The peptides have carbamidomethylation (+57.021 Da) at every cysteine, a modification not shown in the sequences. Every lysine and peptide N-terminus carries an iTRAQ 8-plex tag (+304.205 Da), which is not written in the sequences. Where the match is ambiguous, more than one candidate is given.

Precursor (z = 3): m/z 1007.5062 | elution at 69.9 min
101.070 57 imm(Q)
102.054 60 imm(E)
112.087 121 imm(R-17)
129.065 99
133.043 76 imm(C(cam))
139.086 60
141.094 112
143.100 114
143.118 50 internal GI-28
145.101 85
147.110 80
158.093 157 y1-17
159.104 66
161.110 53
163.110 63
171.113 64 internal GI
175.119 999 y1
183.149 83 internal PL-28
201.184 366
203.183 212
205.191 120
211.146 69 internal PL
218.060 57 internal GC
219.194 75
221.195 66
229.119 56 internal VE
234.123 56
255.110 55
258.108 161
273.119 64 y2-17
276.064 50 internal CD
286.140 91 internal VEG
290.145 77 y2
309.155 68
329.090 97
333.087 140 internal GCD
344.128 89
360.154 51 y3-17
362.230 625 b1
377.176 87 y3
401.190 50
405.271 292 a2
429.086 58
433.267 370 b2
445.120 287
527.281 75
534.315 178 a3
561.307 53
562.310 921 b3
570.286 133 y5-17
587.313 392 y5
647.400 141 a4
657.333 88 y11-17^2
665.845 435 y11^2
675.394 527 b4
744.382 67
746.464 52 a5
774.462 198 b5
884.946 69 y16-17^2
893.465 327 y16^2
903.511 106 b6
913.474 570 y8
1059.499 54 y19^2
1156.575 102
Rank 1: GAELVEGCDGILGDNFRPTQPLSDR [99%]
Calculated mass: 3019.4976 Da
Source protein: Carbonic anhydrase-related protein (Ca8, Q5PPN4)

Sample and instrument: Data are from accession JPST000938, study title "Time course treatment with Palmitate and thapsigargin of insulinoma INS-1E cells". The sample was obtained from Rattus rattus. Rat INS-1E insulinoma cells were treated with palmitate or thapsigargin over a time course (0, 4, 16, 24 h) in biological duplicate, each set labelled with iTRAQ 8-plex. The study maps the beta-cell proteome response to lipotoxicity and ER stress. Experimental condition: material: INS-1E insulinoma cells; strain: INS-1E. Cleavage enzyme: trypsin. Instrument = LTQ Orbitrap Velos; fragmentation = HCD.